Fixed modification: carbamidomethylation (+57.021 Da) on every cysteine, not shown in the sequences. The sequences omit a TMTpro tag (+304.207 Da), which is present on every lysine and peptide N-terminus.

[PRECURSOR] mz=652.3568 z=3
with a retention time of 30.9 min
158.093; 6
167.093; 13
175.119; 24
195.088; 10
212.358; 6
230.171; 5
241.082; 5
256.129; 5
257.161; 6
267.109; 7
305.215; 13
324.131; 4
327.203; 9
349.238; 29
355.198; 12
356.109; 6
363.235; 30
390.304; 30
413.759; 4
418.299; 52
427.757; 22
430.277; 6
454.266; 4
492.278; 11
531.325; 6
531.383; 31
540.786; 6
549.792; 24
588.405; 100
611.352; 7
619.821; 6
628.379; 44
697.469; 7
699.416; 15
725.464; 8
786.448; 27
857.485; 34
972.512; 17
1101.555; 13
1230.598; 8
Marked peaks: 175.119: y1 +R | 430.277: y4 +GVV | 531.325: y5 +T | 628.379: y6 +P | 699.416: y7 +A | 786.448: y8 +S | 857.485: y9 +A | 972.512: y10 +D | 1101.555: y11 +E | 1230.598: y12 +E | 418.299: b1 +I | 531.383: b2 +I | 588.405: b3 +G | 725.464: b4 +H | 363.235: b4(2+) | 427.757: b5(2+) +E | 492.278: b6(2+) +E | 549.792: b7(2+) +D | 158.093: y1-NH3 | 257.161: y2-NH3 | 611.352: y6-NH3 | 540.786: b7-H2O(2+) | 619.821: b9-H2O(2+) | 390.304: a1 | 697.469: a4 | 167.093: internal GH-CO | 195.088: internal GH | 256.129: internal SAP | 267.109: internal HE | 324.131: internal GHE | 355.198: internal PTGV | 454.266: internal PTGVV | 305.215: whole tag
Peptide: IIGHEEDASAPTGVVR
Estimated confidence: 99%
Modified residues: only the fixed ones | Elemental formula: C78[13C]7H140N22[15N]2O28 | Calculated monoisotopic mass: 1954.0444 Da | Mass error: +2.1 ppm | Matched intensity: 90% | Backbone bonds with an ion: 13 of 15 | Precursor neutral mass: 1954.049 Da | Residues whose order the peaks leave open: G13-V15

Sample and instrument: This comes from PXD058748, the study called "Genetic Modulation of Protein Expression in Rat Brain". In terms of species, the sample is from Rattus norvegicus. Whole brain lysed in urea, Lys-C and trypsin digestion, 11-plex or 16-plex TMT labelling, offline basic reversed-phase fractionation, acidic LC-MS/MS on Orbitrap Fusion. The sample: material: whole brain. The enzyme used for digestion was trypsin. Spectra were acquired by HCD fragmentation; the instrument was Orbitrap Fusion.